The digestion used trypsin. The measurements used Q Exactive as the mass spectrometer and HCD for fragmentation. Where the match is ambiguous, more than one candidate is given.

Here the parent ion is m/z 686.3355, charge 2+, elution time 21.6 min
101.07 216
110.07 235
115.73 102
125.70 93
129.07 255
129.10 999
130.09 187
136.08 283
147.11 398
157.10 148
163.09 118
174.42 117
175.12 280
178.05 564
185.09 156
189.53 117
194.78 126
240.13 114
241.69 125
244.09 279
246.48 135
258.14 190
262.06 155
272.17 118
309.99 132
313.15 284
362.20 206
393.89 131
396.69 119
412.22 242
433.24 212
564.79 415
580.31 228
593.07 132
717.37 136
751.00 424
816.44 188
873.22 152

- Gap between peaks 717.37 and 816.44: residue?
  The residue mass of valine (V) is 99.07, which matches the gap of 99.07.

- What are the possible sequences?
  AGDPSQVHFASQK (99%)

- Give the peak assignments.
  a2 = 101.07, imm H = 110.07, b2 = 129.07, y1-H2O = 129.10, y1-NH3 = 130.09, y1 = 147.11, b3 = 244.09, y2-NH3 = 258.14, internal PSQ = 313.15, y3 = 362.20, b8²⁺ = 396.69, internal PSQV = 412.22, y4 = 433.24, y10²⁺ = 564.79, y5 = 580.31, y6 = 717.37, y7 = 816.44

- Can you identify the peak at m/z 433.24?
  The peak at m/z 433.24 is y4: the last 4 residues (ASQK), charge 1+.

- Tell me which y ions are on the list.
  y1, y3, y4, y5, y6, y7 and y10.

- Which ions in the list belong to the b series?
  b2, b3 and b8.